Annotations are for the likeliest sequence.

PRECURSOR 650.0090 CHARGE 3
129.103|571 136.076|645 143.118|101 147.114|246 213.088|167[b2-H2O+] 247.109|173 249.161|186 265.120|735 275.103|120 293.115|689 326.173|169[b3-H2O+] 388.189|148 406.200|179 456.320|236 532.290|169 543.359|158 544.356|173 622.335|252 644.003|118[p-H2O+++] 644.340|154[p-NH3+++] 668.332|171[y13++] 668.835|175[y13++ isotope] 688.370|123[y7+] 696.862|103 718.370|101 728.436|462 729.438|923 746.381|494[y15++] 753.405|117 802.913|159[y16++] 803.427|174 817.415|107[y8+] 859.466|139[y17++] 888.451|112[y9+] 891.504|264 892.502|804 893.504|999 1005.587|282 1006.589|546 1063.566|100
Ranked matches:
1. ETLIGVGKMMAESGKSPGR (90%)
Modified residues: none
Molecular formula: C81H142N24O27S2
Calculated monoisotopic mass: 1946.9918 Da
Share of listed intensity explained: 18%
Cleavages seen: 7 of 18
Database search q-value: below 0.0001
Protein match: Pyrroline-5-carboxylate reductase (proC, A0A8S0X5I1)
Protein positions: 227-245

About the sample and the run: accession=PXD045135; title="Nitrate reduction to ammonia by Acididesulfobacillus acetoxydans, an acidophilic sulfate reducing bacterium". The sample was sourced from Acididesulfobacillus acetoxydans. Sample conditions: strain: DSM 29876; material: cells; medium: anoxic basal medium with glycerol and yeast extract; time: mid-exponential phase; treatment: sulfate as electron acceptor (20 mM sulfate). Proteins were proteolysed with trypsin. The fragmentation method was HCD, and the measurements were made on Orbitrap Exploris 480.